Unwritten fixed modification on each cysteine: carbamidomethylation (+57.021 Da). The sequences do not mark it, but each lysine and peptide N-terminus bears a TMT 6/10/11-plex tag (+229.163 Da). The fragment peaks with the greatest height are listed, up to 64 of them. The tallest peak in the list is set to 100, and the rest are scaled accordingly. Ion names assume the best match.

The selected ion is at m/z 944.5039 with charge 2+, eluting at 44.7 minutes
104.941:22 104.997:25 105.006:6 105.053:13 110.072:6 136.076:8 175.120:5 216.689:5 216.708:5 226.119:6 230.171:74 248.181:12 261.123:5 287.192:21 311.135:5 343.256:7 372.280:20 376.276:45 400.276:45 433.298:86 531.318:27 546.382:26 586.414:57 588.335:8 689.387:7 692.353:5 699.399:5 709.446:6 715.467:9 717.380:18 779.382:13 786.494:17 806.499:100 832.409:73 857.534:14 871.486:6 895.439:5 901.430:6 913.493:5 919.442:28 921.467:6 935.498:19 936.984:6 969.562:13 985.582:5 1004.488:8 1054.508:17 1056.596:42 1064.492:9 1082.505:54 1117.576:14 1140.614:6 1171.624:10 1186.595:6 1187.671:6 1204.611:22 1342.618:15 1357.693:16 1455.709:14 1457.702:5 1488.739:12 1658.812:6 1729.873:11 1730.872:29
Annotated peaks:
* 376.276 = y1
* 433.298 = y2
* 546.382 = y3
* 709.446 = y4
* 806.499 = y5
* 969.562 = y6
* 1056.596 = y7
* 1171.624 = y8
* 1357.693 = y10
* 1488.739 = y11
* 287.192 = b1
* 400.276 = b2
* 531.318 = b3
* 588.335 = b4
* 717.380 = b5
* 832.409 = b6
* 919.442 = b7
* 1082.505 = b8
* 1342.618 = b10
* 1455.709 = b11
* 901.430 = b7-H2O
* 1064.492 = b8-H2O
* 372.280 = a2
* 689.387 = a5
* 1054.508 = a8
* 935.498 = parent-H2O^2
* 261.123 = internal YP
* 136.076 = immonium Y
* 230.171 = cleaved tag
Proposed sequence: GIMGEDSYPYIGK
ID confidence: secure
Formula: C80[13C]8H136N16[15N]2O25S
Theoretical neutral mass: 1886.9854 Da
Error: +4.2 ppm
Explained intensity: 68%
From protein: Pro-cathepsin H (Ctsh, P00786)
Residues: 196-208
Precursor neutral mass: 1886.993 Da

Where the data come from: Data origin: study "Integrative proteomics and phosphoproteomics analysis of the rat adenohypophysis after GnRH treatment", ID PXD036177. The sample under study is from Rattus norvegicus. Sample conditions: material: adenohypophysis; multiplexed conditions: negative control and GnRH (gonadorelin) treated. The sample was digested using trypsin. The fragmentation method was HCD, and the measurements were made on Q Exactive HF.